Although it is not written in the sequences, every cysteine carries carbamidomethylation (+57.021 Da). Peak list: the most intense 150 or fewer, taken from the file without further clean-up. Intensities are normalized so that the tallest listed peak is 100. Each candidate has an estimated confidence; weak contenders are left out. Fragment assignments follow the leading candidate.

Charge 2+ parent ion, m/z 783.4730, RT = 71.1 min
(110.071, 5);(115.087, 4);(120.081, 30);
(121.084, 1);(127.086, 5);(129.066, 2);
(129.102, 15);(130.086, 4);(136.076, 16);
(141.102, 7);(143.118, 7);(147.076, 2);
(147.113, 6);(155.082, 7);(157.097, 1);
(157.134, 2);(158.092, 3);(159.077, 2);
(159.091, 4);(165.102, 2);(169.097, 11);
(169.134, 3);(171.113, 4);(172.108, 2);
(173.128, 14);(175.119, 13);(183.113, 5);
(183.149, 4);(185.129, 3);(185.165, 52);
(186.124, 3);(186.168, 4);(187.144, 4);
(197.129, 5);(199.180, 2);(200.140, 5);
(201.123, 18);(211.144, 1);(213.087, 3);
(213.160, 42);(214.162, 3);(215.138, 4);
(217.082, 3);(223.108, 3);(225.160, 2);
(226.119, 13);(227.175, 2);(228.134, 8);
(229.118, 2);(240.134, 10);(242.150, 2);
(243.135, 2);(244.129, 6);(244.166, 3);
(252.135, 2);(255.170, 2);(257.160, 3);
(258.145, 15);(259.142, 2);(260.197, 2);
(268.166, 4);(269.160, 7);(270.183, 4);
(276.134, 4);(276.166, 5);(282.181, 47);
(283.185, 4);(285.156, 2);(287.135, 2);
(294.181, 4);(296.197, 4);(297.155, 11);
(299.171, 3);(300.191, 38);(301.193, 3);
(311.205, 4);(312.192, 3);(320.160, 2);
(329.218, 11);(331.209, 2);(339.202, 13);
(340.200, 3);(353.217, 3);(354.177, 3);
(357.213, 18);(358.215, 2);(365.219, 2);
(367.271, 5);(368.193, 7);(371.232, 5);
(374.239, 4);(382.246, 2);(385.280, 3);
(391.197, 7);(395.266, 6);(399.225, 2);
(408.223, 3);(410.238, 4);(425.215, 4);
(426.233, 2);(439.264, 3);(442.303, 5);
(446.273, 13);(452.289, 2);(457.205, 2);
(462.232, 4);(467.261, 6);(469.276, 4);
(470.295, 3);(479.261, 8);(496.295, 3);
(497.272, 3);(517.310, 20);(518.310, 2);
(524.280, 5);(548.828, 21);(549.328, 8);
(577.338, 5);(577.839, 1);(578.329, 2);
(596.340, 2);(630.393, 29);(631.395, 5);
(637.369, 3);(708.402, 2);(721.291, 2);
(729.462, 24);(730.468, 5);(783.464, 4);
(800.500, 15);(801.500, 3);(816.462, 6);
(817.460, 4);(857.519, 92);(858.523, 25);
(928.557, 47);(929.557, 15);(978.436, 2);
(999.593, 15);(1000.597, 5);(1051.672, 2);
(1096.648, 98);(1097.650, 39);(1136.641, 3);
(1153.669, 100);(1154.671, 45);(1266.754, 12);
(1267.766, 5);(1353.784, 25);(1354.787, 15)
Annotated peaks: [(175.119, "y1 +R"), (276.166, "y2 +T"), (446.273, "y4 +GL"), (517.310, "y5 +A"), (630.393, "y6 +I"), (729.462, "y7 +V"), (800.500, "y8 +A"), (857.519, "y9 +G"), (928.557, "y10 +A"), (999.593, "y11 +A"), (1096.648, "y12 +P"), (548.828, "y12(2+)"), (1153.669, "y13 +G"), (577.338, "y13(2+)"), (1266.754, "y14 +L"), (1353.784, "y15 +S"), (213.160, "b2 +VI"), (300.191, "b3 +S"), (470.295, "b5 +LG"), (158.092, "y1-17"), (259.142, "y2-17"), (1136.641, "y13-17"), (282.181, "b3-18"), (395.266, "b4-18"), (452.289, "b5-18"), (185.165, "a2"), (442.303, "a5"), (127.086, "int(GP-28)"), (129.066, "int(AG)"), (141.102, "int(PA-28)"), (143.118, "int(LG-28)"), (155.082, "int(GP)"), (157.134, "int(IA-28)"), (169.097, "int(PA)"), (171.113, "int(LG)"), (173.128, "int(IS-28)"), (183.113, "int(IS-18)"), (185.129, "int(IA)"), (187.144, "int(LT-28)"), (197.129, "int(LT-18)"), (201.123, "int(IS)"), (215.138, "int(LT)"), (226.119, "int(GPA)"), (228.134, "int(GAV)"), (240.134, "int(PAA)"), (242.150, "int(IAG)"), (258.145, "int(SLG)"), (268.166, "int(LGP)"), (297.155, "int(GPAA)"), (299.171, "int(AGAV)"), (339.202, "int(LGPA)"), (368.193, "int(PAAGA)"), (467.261, "int(PAAGAV)"), (186.168, "a2 isotope"), (214.162, "b2 isotope"), (283.185, "b3-18 isotope"), (301.193, "b3 isotope"), (518.310, "y5 isotope"), (549.328, "y12(2+) isotope"), (577.839, "y13(2+) isotope"), (631.395, "y6 isotope"), (730.468, "y7 isotope"), (801.500, "y8 isotope"), (858.523, "y9 isotope"), (929.557, "y10 isotope"), (1000.597, "y11 isotope"), (1097.650, "y12 isotope"), (1154.671, "y13 isotope"), (1267.766, "y14 isotope"), (1354.787, "y15 isotope")]
Best match: VISLGPAAGAVIAGLTR [high]
Modified residues: none | Chemical formula: C70H124N20O20 | Monoisotopic mass: 1564.9301 Da | Share of listed intensity explained: 77% | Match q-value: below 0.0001 | Protein's organism: Phaeodactylum tricornutum | Measured neutral mass: 1564.931 Da | Order not fixed by the main ion series: V1-I2, G14-L15

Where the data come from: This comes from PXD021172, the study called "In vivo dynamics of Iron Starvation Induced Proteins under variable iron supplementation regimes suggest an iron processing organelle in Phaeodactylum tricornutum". Sample: Phaeodactylum tricornutum. Proteolysis was carried out with trypsin. The peptides were measured on Q Exactive Plus.